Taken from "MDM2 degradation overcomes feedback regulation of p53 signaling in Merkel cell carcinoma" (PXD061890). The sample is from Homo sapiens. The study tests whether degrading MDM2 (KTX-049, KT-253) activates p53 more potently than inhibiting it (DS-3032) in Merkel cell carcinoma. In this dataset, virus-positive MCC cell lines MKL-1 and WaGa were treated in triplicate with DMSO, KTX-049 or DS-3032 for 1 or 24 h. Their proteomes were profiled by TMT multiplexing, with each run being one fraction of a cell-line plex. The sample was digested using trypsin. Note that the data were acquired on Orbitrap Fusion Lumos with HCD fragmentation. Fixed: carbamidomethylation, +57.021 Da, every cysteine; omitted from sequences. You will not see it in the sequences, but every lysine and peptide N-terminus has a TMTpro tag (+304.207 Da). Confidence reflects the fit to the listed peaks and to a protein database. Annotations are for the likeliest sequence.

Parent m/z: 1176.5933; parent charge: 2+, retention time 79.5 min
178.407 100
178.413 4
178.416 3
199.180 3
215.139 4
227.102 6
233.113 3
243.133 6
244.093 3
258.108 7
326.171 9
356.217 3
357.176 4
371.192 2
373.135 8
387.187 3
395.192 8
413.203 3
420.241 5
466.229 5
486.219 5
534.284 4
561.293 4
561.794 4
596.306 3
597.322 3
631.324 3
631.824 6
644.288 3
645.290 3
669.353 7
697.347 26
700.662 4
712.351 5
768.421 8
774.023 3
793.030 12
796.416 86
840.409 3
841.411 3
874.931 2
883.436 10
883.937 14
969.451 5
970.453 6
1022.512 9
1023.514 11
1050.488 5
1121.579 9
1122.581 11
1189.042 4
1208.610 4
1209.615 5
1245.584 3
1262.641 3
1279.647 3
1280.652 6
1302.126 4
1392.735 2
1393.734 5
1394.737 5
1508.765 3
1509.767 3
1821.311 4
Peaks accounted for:
233.113 → y_2 +VD
420.241 → b_1 +D
534.284 → b_2 +N
697.347 → b_3 +Y
796.416 → b_4 +V
1022.512 → b_6 +PE
1121.579 → b_7 +V
1208.610 → b_8 +S
1279.647 → b_9 +A
1392.735 → b_10 +L
669.353 → a_3
768.421 → a_4
326.171 → int VPE
356.217 → int EII
357.176 → int LDQ
371.192 → int QEI
373.135 → int DQE
387.187 → int EVSA
413.203 → int PEVS
486.219 → int LDQE
597.322 → int PEVSAL
1023.514 → b_6+i
1122.581 → b_7+i
Proposed peptides: {"DNYVPEVSALDQEIIEVD": "99%"}
Chemical formula: C97[13C]7H163N21[15N]2O38
Explained intensity: 44%
Bond coverage: 10 of 17
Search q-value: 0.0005
From protein: Small ribosomal subunit protein eS17 (RPS17, P08708)
Observed mass: 2351.172 Da
Peptide ends: one end was not made by the enzyme